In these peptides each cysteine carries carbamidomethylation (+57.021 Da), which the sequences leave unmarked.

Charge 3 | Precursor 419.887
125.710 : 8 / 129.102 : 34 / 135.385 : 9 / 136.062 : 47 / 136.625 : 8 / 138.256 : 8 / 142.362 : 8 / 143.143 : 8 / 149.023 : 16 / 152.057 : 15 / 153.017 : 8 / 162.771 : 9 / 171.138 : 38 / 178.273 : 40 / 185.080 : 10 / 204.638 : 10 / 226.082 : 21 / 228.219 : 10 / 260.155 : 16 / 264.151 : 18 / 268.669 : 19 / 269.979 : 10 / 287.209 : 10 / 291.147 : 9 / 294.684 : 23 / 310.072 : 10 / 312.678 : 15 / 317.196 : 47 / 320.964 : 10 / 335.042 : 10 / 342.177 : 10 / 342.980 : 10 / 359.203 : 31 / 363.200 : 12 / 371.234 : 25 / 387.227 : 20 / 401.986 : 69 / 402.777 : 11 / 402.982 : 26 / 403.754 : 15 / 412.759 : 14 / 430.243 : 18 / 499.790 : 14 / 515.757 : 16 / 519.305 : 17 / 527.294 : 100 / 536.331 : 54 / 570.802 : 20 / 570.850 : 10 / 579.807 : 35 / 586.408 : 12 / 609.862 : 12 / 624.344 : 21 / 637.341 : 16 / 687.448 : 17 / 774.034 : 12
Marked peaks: none
Peptide: not identified
Precursor neutral mass: 1256.639 Da

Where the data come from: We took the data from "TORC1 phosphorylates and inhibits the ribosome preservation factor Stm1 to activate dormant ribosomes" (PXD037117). Species listed for the study: Saccharomyces cerevisiae and Homo sapiens. Measured on Orbitrap Fusion Lumos.